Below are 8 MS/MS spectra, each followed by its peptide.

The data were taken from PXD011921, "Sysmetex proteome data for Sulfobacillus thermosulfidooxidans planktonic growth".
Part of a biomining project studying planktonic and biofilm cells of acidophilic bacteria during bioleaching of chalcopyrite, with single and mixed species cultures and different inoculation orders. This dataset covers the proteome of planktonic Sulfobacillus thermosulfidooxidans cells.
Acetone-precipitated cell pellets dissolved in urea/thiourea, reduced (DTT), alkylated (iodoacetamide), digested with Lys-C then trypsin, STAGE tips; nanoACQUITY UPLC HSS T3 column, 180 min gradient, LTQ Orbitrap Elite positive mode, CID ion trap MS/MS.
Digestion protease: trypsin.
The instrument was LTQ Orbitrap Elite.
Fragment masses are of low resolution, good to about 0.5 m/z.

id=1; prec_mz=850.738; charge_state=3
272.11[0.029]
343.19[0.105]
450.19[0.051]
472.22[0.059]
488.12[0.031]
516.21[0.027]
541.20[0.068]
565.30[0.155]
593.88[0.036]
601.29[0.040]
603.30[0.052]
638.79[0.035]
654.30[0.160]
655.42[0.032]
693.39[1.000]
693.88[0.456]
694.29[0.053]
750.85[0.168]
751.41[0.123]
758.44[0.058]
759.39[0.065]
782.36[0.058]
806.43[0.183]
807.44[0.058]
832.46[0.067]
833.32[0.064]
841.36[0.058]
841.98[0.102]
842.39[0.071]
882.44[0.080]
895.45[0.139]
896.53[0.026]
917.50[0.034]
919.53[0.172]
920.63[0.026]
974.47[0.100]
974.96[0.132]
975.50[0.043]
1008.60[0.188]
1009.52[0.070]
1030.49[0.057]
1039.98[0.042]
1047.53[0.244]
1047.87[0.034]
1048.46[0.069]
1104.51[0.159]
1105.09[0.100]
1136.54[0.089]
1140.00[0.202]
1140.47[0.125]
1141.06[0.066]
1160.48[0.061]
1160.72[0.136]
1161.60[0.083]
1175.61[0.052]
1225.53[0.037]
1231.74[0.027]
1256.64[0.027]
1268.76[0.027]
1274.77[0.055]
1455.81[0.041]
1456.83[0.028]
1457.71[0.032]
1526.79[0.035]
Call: VLSSFTDGPGTLVTEEENAMEAPR
Estimated probability: 0.90
Lower-ranked matches: nothing close
Intensity explained: 24%; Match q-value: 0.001; Observed mass: 2549.192 Da
Fragment ions:
| m/z | ion |
|---|---|
| 343.19 | y3 |
| 472.22 | y4 |
| 516.21 | b5-H2O |
| 603.30 | y5 |
| 638.79 | y11²⁺ |
| 693.88 | b20³⁺ |
| 917.50 | y8 |
| 974.96 | b19²⁺ |
| 1039.98 | b20²⁺ |
| 1104.51 | b21²⁺ |
| 1140.00 | b22²⁺ |
| 1160.72 | y22-H2O²⁺ |
| 1256.64 | b13-H2O |
| 1274.77 | b13 |

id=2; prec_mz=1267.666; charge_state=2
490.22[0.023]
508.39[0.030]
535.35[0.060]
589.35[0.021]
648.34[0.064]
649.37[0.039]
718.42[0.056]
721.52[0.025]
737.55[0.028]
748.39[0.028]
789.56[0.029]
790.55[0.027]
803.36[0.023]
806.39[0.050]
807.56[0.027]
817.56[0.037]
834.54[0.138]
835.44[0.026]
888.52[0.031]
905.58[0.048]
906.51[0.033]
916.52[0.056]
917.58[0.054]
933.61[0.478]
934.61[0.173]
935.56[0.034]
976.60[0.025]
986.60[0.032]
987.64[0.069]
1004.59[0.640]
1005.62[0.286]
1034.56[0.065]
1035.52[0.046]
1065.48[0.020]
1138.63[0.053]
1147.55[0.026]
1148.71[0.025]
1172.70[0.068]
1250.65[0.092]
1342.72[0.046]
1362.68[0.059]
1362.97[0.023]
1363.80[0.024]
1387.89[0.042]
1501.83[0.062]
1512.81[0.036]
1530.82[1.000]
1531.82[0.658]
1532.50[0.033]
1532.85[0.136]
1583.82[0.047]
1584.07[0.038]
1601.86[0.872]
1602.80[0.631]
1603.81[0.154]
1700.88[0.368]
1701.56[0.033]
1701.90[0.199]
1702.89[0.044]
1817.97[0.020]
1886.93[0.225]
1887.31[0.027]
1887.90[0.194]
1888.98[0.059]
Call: HIGNILWVAPASQITSQEEAELK
Estimated probability: 0.99
Lower-ranked matches: nothing close
Intensity explained: 77%; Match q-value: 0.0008; Observed mass: 2533.317 Da
Fragment ions:
| m/z | ion |
|---|---|
| 535.35 | b5 |
| 589.35 | y5 |
| 648.34 | b6 |
| 718.42 | y6 |
| 817.56 | b7-NH3 |
| 834.54 | b7 |
| 835.44 | b7 13C |
| 905.58 | a8 |
| 933.61 | b8 |
| 934.61 | b8 13C |
| 976.60 | a9 |
| 986.60 | b9-H2O |
| 987.64 | b9-NH3 |
| 1004.59 | b9 |
| 1005.62 | b9 13C |
| 1034.56 | y9 |
| 1035.52 | y9 13C |
| 1147.55 | y10 |
| 1172.70 | b11 |
| 1362.68 | y12 |
| 1387.89 | b13 |
| 1512.81 | y14-H2O |
| 1530.82 | y14 |
| 1531.82 | y14 13C |
| 1601.86 | y15 |
| 1602.80 | y15 13C |
| 1700.88 | y16 |
| 1886.93 | y17 |

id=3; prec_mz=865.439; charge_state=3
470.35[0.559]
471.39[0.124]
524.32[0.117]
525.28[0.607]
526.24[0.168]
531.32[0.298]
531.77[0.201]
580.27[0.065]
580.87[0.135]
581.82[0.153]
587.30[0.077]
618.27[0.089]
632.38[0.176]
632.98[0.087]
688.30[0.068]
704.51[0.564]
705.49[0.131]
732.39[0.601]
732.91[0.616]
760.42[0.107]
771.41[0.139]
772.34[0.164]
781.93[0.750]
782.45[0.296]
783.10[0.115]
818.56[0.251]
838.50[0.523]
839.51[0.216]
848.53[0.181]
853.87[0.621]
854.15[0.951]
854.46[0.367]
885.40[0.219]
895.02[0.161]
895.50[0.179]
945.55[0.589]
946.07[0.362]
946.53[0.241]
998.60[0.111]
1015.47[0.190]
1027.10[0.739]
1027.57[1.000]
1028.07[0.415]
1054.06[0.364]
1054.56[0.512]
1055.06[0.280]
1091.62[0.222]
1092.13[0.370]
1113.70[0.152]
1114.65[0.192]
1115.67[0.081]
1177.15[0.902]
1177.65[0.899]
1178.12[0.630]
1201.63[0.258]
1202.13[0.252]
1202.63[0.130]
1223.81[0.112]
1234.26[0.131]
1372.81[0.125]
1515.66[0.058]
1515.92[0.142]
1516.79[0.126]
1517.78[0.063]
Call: QIGNEYTLLVAESDGWNPHPVVR
Estimated probability: 0.99
Lower-ranked matches: nothing close
Intensity explained: 45%; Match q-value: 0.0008; Observed mass: 2593.295 Da
Fragment ions:
| m/z | ion |
|---|---|
| 470.35 | y4 |
| 471.39 | y4 13C |
| 524.32 | b5-H2O |
| 525.28 | b5-NH3 |
| 526.24 | b5-NH3 13C |
| 531.32 | y9²⁺ |
| 632.38 | y11²⁺ |
| 704.51 | y6 |
| 705.49 | y6 13C |
| 732.39 | y13²⁺ |
| 781.93 | y14²⁺ |
| 818.56 | y7 |
| 838.50 | y15²⁺ |
| 895.02 | y16²⁺ |
| 945.55 | y17²⁺ |
| 1015.47 | b9-NH3 |
| 1027.10 | y18²⁺ |
| 1054.06 | b19-H2O²⁺ |
| 1091.62 | y19²⁺ |
| 1113.70 | b10-H2O |
| 1114.65 | b10-NH3 |
| 1115.67 | b10-NH3 13C |
| 1177.15 | y21²⁺ |
| 1201.63 | b22-H2O²⁺ |
| 1515.66 | b14-H2O |

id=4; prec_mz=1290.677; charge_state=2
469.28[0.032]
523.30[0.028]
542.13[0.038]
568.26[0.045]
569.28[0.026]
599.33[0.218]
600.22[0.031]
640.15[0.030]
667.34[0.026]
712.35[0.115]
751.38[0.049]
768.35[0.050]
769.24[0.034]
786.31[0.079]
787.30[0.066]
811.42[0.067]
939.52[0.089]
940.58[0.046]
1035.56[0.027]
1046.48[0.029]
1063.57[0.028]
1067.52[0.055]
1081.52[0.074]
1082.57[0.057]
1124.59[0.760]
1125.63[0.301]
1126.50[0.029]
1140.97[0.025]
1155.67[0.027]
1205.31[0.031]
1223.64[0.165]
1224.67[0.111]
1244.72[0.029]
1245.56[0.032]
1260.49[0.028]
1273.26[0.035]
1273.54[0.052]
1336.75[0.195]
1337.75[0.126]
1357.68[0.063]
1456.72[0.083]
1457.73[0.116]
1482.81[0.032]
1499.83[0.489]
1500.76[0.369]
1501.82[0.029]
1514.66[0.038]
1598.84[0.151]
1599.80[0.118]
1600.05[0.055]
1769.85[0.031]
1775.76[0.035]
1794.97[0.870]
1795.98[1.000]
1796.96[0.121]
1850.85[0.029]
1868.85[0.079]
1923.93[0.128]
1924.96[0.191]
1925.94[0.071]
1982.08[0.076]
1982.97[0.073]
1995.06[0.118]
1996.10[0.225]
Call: TAENAVAEPVVYLVGQQVLGGFYR
Estimated probability: 0.99
Lower-ranked matches: nothing close
Intensity explained: 82%; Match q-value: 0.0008; Observed mass: 2579.339 Da
Fragment ions:
| m/z | ion |
|---|---|
| 469.28 | b5-H2O |
| 542.13 | y4 |
| 568.26 | b6-H2O |
| 599.33 | y5 |
| 600.22 | y5 13C |
| 640.15 | b7-NH3 |
| 712.35 | y6 |
| 768.35 | b8-H2O |
| 786.31 | b8 |
| 811.42 | y7 |
| 939.52 | y8 |
| 940.58 | y8 13C |
| 1063.57 | b11-H2O |
| 1067.52 | y9 |
| 1081.52 | b11 |
| 1082.57 | b11 13C |
| 1124.59 | y10 |
| 1125.63 | y10 13C |
| 1223.64 | y11 |
| 1224.67 | y11 13C |
| 1244.72 | b12 |
| 1336.75 | y12 |
| 1337.75 | y12 13C |
| 1357.68 | b13 |
| 1456.72 | b14 |
| 1482.81 | y13-NH3 |
| 1499.83 | y13 |
| 1500.76 | y13 13C |
| 1598.84 | y14 |
| 1599.80 | y14 13C |
| 1769.85 | b17 |
| 1794.97 | y16 |
| 1795.98 | y16 13C |
| 1868.85 | b18 |
| 1923.93 | y17 |
| 1982.08 | b19 |
| 1982.97 | b19 13C |
| 1995.06 | y18 |

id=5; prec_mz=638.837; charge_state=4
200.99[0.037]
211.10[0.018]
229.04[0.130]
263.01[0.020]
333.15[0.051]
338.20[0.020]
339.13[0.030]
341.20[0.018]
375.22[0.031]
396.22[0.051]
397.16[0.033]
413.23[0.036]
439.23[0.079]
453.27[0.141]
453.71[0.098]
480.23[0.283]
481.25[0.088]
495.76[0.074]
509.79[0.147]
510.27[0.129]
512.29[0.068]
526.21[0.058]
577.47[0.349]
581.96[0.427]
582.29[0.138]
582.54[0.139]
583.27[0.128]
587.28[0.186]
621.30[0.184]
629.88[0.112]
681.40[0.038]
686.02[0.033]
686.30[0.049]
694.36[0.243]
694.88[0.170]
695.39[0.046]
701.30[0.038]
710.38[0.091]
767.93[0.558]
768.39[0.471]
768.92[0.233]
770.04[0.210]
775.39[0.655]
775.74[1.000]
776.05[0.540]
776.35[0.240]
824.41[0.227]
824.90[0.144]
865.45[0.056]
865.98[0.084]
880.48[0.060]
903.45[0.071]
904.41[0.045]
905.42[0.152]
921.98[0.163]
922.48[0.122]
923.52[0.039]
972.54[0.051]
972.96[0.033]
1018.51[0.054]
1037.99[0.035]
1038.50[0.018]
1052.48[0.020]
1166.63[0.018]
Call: IDPQHTNVLFTIGHVGITEFTGR
Estimated probability: 0.99
Lower-ranked matches: nothing close
Intensity explained: 45%; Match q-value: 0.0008; Observed mass: 2551.319 Da
Fragment ions:
| m/z | ion |
|---|---|
| 200.99 | a2 |
| 229.04 | b2 |
| 333.15 | y3 |
| 453.27 | b8²⁺ |
| 480.23 | y4 |
| 481.25 | y4 13C |
| 509.79 | b9²⁺ |
| 577.47 | b16³⁺ |
| 587.28 | y11²⁺ |
| 621.30 | y17³⁺ |
| 681.40 | b12-H2O²⁺ |
| 694.36 | y13²⁺ |
| 710.38 | y6 |
| 767.93 | y14²⁺ |
| 775.74 | y21³⁺ |
| 824.41 | y15²⁺ |
| 880.48 | y8 |
| 905.42 | b8 |
| 921.98 | b17²⁺ or y17-H2O²⁺ |
| 1018.51 | b9 |

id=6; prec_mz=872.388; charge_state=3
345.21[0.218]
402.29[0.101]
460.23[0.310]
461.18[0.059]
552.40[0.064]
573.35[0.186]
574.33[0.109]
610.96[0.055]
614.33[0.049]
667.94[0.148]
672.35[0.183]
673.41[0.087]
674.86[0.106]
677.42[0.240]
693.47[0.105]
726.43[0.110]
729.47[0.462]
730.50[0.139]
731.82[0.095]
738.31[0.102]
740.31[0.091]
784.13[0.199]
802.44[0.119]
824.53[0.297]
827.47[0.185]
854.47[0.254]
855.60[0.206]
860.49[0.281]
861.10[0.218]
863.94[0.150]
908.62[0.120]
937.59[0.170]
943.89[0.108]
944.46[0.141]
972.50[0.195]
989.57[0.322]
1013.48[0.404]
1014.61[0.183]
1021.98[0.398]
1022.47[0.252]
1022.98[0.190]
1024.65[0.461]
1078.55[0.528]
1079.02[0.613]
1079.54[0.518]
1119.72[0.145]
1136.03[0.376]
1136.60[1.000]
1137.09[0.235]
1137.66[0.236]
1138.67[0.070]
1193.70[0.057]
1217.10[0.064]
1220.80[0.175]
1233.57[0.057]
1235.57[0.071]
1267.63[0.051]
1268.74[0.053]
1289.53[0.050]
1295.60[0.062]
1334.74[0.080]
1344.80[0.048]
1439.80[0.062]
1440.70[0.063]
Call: AGHGFNAATGEYGDMFEMGVIDPTK
Estimated probability: 0.99
Lower-ranked matches: nothing close
Intensity explained: 48%; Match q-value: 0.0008; Observed mass: 2614.142 Da
Fragment ions:
| m/z | ion |
|---|---|
| 345.21 | y3 |
| 460.23 | y4 |
| 461.18 | y4 13C |
| 573.35 | y5 |
| 672.35 | y6 |
| 673.41 | y6 13C |
| 674.86 | b14²⁺ |
| 726.43 | b8 |
| 729.47 | y7 |
| 730.50 | y7 13C |
| 740.31 | b15²⁺ |
| 827.47 | b9 |
| 860.49 | y8 |
| 943.89 | b18²⁺ |
| 989.57 | y9 |
| 1013.48 | b11 |
| 1014.61 | b11 13C |
| 1021.98 | b20²⁺ |
| 1078.55 | b21²⁺ |
| 1136.03 | b22²⁺ |
| 1136.60 | y10 |
| 1233.57 | b13 |
| 1267.63 | y11 |
| 1439.80 | y13 |
| 1440.70 | y13 13C |

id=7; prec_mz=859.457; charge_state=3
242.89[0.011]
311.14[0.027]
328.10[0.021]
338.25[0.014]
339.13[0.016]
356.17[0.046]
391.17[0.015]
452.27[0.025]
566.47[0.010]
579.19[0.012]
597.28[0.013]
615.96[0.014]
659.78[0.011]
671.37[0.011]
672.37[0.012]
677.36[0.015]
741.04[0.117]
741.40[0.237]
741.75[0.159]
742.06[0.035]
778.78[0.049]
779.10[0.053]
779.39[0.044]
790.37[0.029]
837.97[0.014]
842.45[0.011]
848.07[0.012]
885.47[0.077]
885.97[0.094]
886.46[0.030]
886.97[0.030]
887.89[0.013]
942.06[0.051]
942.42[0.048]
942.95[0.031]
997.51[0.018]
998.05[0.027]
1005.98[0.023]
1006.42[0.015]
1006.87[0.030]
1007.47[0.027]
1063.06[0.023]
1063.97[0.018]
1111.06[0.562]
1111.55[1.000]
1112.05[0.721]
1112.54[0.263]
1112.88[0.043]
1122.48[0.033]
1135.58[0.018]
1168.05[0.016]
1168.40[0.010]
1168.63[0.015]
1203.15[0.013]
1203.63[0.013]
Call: GNALPIQLPIGAEDQFHGVIDLMK
Estimated probability: 0.90
Lower-ranked matches: nothing close
Intensity explained: 36%; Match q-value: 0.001; Observed mass: 2575.349 Da
Fragment ions:
| m/z | ion |
|---|---|
| 328.10 | a4 |
| 356.17 | b4 |
| 741.40 | y20³⁺ |
| 779.10 | y21³⁺ |
| 790.37 | b8-NH3 |
| 885.47 | y16²⁺ |
| 942.06 | y17²⁺ |
| 1005.98 | y18²⁺ |
| 1111.55 | y20²⁺ |

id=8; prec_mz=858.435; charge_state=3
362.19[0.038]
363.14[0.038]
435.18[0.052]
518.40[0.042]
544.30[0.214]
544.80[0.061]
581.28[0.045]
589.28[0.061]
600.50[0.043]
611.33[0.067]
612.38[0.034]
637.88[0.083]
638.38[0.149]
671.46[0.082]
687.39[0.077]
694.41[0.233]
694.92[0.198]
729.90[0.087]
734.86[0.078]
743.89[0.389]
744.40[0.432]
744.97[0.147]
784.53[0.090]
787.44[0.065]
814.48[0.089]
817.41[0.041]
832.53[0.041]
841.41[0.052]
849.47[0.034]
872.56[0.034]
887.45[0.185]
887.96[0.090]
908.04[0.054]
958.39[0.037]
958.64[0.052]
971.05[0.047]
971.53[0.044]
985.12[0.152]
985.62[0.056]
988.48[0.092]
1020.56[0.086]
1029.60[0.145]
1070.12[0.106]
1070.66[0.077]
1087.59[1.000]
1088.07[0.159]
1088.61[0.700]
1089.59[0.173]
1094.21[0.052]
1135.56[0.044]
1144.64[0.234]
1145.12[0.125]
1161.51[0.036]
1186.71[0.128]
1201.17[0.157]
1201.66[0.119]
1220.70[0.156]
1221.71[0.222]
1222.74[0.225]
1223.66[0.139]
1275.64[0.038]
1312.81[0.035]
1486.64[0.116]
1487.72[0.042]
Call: REGLEDQFGEILVPVEEVVEMR
Estimated probability: 0.90
Lower-ranked matches: nothing close
Intensity explained: 35%; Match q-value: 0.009; Observed mass: 2572.283 Da
Fragment ions:
| m/z | ion |
|---|---|
| 435.18 | y3 |
| 544.30 | y9²⁺ |
| 581.28 | b10²⁺ |
| 637.88 | b11²⁺ |
| 694.41 | b12²⁺ |
| 743.89 | b13²⁺ |
| 958.39 | b8-NH3 |
| 971.05 | b17²⁺ |
| 1020.56 | b18²⁺ |
| 1070.12 | b19²⁺ |
| 1087.59 | y9 |
| 1135.56 | y20-H2O²⁺ |
| 1144.64 | y20²⁺ |
| 1161.51 | b10 |
| 1186.71 | y10 |
| 1486.64 | b13 |
| 1487.72 | b13 13C |